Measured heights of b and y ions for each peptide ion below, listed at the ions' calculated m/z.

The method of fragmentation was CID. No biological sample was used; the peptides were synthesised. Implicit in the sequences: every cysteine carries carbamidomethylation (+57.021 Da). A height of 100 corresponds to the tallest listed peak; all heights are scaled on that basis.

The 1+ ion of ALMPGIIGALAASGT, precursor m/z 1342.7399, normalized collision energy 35
583.327 = 4 b6
647.336 = 5 y8
696.411 = 10 b7
753.433 = 6 b8
760.420 = 6 y9
824.470 = 24 b9
930.525 = 2 y11
937.554 = 48 b10
1008.591 = 64 b11
1027.578 = 82 y12
1079.628 = 100 b12
1158.619 = 21 y13
1166.660 = 95 b13
1223.682 = 41 b14

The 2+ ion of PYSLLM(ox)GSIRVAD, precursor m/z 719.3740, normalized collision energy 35
261.123 = 9 b2
304.150 = 3 y3
348.155 = 12 b3
359.198 = 2 y7^2
432.716 = 2 y8^2
460.251 = 29 y4
461.239 = 15 b4
489.258 = 2 y9^2
545.800 = 3 y10^2
567.802 = 92 b10^2
573.336 = 16 y5
574.324 = 22 b5
589.316 = 6 y11^2
617.337 = 100 b11^2
652.855 = 96 b12^2
660.367 = 12 y6
670.848 = 8 y12^2
778.380 = 3 b7
864.424 = 54 y8
865.412 = 21 b8
977.508 = 38 y9
978.496 = 23 b9
1090.593 = 13 y10
1134.598 = 12 b10
1177.625 = 41 y11
1233.666 = 2 b11
1340.688 = 3 y12

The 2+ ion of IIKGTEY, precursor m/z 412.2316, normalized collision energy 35
182.081 = 26 y1
227.175 = 25 b2
299.148 = 2 y5^2
311.124 = 1 y2
321.695 = 4 b6^2
355.270 = 2 b3
469.193 = 3 y4
513.340 = 3 b5
597.288 = 100 y5
642.382 = 39 b6
710.372 = 14 y6